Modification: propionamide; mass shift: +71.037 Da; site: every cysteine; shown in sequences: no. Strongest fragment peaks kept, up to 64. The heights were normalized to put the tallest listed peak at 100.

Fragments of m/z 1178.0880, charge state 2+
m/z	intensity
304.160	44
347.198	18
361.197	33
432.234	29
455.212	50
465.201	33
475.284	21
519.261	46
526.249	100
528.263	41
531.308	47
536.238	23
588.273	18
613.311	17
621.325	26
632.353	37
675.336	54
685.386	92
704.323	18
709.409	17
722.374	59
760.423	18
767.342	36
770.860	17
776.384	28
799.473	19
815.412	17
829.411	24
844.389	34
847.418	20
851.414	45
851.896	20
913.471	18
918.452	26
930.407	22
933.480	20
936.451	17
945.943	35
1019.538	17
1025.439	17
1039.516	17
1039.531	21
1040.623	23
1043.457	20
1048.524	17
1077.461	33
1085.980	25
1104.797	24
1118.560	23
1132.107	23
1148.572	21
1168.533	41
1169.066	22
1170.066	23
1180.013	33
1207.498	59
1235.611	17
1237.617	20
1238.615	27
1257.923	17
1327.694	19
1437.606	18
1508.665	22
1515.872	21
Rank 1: APEIDPVECLVADNSVTVAWR
Estimated probability: 0.90
Chemical formula: C103H163N27O34S
Calculated mass: 2354.1576 Da
Explained intensity: 26%
Source protein: FSD1-like protein (FSD1L, Q9BXM9)
Position in protein: 199-219
Residues the ladder does not order: A1-D5, P6-V7, C9-V11, A12-V16, W20-R21
Peaks accounted for:
526.249  b5
722.374  b7
455.212  internal PEID
531.308  y4
851.414  b8
632.353  y5
361.197  y2
432.234  y3
1238.615  b11+i
1118.560  y10
1169.066  prec-H2O^2
1237.617  b11

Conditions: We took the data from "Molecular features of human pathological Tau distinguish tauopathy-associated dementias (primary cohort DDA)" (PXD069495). The sample was taken from Homo sapiens. Recorded for this sample: material: cerebral cortex; clinical group: chronic traumatic encephalopathy; extract: sarkosyl-insoluble fraction. The protease here was trypsin. Recorded on timsTOF Pro.